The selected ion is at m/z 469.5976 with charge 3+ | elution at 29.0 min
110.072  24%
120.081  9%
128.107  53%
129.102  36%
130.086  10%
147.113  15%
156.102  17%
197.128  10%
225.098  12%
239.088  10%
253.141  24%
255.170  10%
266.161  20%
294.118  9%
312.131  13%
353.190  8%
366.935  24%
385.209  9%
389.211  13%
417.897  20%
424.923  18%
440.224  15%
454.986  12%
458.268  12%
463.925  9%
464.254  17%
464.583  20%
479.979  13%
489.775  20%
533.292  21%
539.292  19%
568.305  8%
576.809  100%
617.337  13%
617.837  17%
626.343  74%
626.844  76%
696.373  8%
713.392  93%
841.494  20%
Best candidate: (ac)-LVSSHKPVQNQK
Posterior probability: 99%
Modifications: acetylation on the N-terminus
Precursor error: +2.3 ppm
Intensity explained: 79%
Bonds covered: 8 of 11
Taxon: Homo sapiens
Residues the ladder does not order: P7-Q9, N10-Q11
Assigned peaks: 110.072 -> imm H, 128.107 -> a1, 129.102 -> y1-H2O, 130.086 -> y1-NH3, 147.113 -> y1, 156.102 -> b1, 197.128 -> int. PV, 225.098 -> int. SH, 255.170 -> b2, 266.161 -> int. HK, 294.118 -> int. SSH-H2O, 312.131 -> int. SSH, 353.190 -> int. SHK, 389.211 -> y3, 417.897 -> y11^3, 440.224 -> int. SSHK, 463.925 -> p-NH3^3, 489.775 -> y8^2, 533.292 -> y9^2, 576.809 -> y10^2, 617.337 -> y11-H2O^2, 617.837 -> y11-H2O^2 M+1, 626.343 -> y11^2, 626.844 -> y11^2 M+1, 696.373 -> y6-NH3, 713.392 -> y6, 841.494 -> y7

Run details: Source organism: Homo sapiens. Proteins were cut into peptides with trypsin. These are HCD spectra.